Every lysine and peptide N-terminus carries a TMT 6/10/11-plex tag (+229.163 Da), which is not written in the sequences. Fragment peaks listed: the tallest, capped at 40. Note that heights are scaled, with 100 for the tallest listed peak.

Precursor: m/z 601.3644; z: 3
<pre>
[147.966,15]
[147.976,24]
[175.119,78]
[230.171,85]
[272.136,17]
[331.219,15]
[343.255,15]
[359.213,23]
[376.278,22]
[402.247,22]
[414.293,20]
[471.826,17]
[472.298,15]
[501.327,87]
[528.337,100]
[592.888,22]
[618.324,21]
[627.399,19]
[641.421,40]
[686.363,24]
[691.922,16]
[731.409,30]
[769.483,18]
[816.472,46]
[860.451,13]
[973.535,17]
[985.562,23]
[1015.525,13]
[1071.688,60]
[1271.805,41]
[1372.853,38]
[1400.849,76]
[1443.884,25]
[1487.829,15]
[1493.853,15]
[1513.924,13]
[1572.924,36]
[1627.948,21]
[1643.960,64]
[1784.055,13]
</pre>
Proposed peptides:
* EIKIEISELNR - 99%
Mods: only the fixed ones
Chemical formula: C74[13C]8H142N18[15N]2O24
Monoisotopic mass: 1801.0715 Da
Share of listed intensity explained: 52%
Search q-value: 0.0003
Protein's organism: Homo sapiens
Observed mass: 1801.071 Da
Residues the ladder does not order: none
Identified fragments:
<pre>
[147.966,15] <unknown>
[147.976,24] <unknown>
[175.119,78] <y1>
[230.171,85] <cleaved tag>
[272.136,17] <y2-NH3>
[331.219,15] <a1>
[343.255,15] <unknown>
[359.213,23] <b1>
[376.278,22] <unknown>
[402.247,22] <y3>
[414.293,20] <unknown>
[471.826,17] <b4++>
[472.298,15] <b2>
[501.327,87] <unknown>
[528.337,100] <unknown>
[592.888,22] <b6++>
[618.324,21] <y5>
[627.399,19] <b7-H2O++>
[641.421,40] <unknown>
[686.363,24] <unknown>
[691.922,16] <b8-H2O++>
[731.409,30] <y6>
[769.483,18] <unknown>
[816.472,46] <unknown>
[860.451,13] <y7>
[973.535,17] <y8>
[985.562,23] <unknown>
[1015.525,13] <unknown>
[1071.688,60] <b5>
[1271.805,41] <b7>
[1372.853,38] <a8>
[1400.849,76] <b8>
[1443.884,25] <y10>
[1487.829,15] <unknown>
[1493.853,15] <unknown>
[1513.924,13] <b9>
[1572.924,36] <unknown>
[1627.948,21] <unknown>
[1643.960,64] <unknown>
[1784.055,13] <unknown>
</pre>

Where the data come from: This one is from Canis lupus familiaris. Recorded for this sample: strain: MDCK-II. Enzyme used for proteolysis: trypsin. The instrument in this experiment was Orbitrap Fusion Lumos.